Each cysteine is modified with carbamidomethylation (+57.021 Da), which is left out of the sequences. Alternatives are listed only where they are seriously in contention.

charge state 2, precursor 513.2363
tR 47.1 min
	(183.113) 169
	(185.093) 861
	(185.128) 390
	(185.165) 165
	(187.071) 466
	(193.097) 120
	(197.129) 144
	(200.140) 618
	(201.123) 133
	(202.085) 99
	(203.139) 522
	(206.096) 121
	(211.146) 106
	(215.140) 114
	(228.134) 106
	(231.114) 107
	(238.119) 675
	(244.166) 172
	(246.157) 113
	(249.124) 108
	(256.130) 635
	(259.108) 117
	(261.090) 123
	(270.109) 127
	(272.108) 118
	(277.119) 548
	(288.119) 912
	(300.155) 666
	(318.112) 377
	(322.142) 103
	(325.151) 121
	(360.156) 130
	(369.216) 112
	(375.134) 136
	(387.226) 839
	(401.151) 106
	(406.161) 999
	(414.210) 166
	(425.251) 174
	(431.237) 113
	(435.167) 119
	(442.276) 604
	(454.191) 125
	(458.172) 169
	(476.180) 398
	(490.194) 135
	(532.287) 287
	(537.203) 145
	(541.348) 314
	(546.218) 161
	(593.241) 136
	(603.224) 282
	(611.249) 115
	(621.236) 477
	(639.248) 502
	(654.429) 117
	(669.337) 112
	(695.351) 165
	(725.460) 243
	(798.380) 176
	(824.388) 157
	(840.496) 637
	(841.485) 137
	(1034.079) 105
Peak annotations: 203.14 y2, 387.23 y4, 288.12 b3, 476.18 b5, 639.25 b6, 185.13 y2-H2O, 369.22 y4-H2O, 532.29 y5-H2O, 270.11 b3-H2O, 401.15 b4-H2O, 458.17 b5-H2O, 621.24 b6-H2O, 611.25 a6, 238.12 internal PSA-H2O, 256.13 internal PSA, 318.11 internal GEM, 375.13 internal GEMG
Suggested sequence: TGEMGYPSAL [medium, 70%] / other [very low, 30%]
Precursor neutral mass: 1024.458 Da

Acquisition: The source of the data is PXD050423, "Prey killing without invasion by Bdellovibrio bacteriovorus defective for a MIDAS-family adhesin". Proteomics of empty E. coli prey bdelloplasts left after predation by a Bdellovibrio bacteriovorus mutant lacking the MIDAS adhesin gene bd0875. The aim was to show that predator proteins secreted during failed invasion remain in the dead prey. A single enriched sample was analysed. Conditions of this sample: organism: Escherichia coli prey with Bdellovibrio bacteriovorus predator; strain: B. bacteriovorus HD100 Δbd0875 on E. coli S17-1; material: empty bdelloplasts enriched by Percoll gradient; genotype: predator deletion of bd0875 (MIDAS adhesin). The peptides result from digestion with trypsin. Data were collected with HCD fragmentation on Q Exactive.